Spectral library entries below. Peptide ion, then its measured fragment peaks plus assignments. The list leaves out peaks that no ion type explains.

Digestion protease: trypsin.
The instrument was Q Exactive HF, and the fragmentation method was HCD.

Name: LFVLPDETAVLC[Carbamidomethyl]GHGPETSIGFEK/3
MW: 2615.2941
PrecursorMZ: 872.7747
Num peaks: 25
120.081 177 imm(F)
185.165 45 internal VL-CO
213.087 80 internal PD
213.159 41 internal VL
233.165 433 a2
247.145 53 internal FV
258.144 59 y2-H2O
261.160 999 b2
342.131 124 internal PDE
360.228 526 b3
443.177 57 internal PDET
480.246 193 y4
514.216 119 internal PDETA
613.287 58 internal PDETAV
680.366 72 y6
781.404 57 y7
851.417 53 y16++
1064.524 270 y10
1072.502 213 y20++
1129.053 54 y21++
1201.579 61 y11
1258.603 145 y12
1418.640 169 y13
1531.707 157 y14
1630.786 55 y15
Probability: 0.99